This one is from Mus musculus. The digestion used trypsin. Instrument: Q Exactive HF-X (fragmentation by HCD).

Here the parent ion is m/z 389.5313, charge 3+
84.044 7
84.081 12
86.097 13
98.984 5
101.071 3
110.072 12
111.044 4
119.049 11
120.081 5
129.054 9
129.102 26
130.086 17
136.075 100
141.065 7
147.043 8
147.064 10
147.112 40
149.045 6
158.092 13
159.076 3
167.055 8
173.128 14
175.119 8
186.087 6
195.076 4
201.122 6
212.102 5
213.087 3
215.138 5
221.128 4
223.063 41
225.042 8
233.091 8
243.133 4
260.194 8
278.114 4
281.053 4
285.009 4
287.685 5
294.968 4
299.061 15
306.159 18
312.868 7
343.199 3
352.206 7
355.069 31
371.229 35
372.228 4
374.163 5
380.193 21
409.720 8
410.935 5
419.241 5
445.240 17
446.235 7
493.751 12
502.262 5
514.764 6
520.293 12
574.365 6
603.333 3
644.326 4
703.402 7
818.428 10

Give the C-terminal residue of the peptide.
Lysine, K.

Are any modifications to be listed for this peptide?
Negative.

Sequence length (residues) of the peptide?
Residue count: 10.

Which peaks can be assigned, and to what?
147.11 y1 +K; 260.19 y2 +L; 574.37 y5 +ARS; 287.69 y5²⁺; 703.40 y6 +E; 352.21 y6²⁺; 818.43 y7 +D; 409.72 y7²⁺; 445.24 y8²⁺ +A; 502.26 y9²⁺ +N; 278.11 b2 +YN; 129.10 y1-H2O; 130.09 y1-NH3; 343.20 y6-H2O²⁺; 493.75 y9-NH3²⁺; 84.04 Imm-E-H2O; 84.08 Imm-K-NH3; 86.10 Imm-L/I; 136.08 Imm-Y

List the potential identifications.
YNADEARSLK (confidence 0.99)

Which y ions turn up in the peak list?
y1, y2, y5, y6, y7, y8 and y9.

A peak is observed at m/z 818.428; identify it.
The identity of the m/z 818.428 peak is y7: the last 7 residues (DEARSLK), charge 1+.

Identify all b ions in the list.
b2.

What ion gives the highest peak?
m/z: 136.075 | Ion: Imm-Y | Description: the immonium ion of tyrosine